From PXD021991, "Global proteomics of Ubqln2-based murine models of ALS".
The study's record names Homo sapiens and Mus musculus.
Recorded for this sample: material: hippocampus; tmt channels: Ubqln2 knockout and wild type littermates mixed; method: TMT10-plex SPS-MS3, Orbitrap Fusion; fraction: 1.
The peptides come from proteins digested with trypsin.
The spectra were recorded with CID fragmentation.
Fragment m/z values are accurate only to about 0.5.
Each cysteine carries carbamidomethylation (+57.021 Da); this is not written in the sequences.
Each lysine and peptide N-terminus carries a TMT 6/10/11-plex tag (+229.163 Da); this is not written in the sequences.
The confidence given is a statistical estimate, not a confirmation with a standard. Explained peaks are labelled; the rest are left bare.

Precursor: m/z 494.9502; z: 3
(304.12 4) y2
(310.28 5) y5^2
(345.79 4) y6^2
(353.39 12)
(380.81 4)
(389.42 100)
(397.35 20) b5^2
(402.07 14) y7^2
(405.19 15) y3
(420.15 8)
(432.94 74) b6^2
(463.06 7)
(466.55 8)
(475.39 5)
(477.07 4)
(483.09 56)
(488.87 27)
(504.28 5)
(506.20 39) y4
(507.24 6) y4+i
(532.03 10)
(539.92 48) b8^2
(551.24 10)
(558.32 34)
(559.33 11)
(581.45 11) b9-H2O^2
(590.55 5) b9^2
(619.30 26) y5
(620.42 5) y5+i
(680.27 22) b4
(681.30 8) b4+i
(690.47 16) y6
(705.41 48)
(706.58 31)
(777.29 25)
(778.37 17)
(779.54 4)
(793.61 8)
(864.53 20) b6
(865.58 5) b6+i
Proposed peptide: SSYLLAITTER
Chance of being right: 0.99
Monoisotopic mass: 1481.8292 Da
Mass error: -0.3 ppm
Cleavages seen: 6 of 10
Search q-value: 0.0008
Stretches of unproven order: S1-L4, E10-R11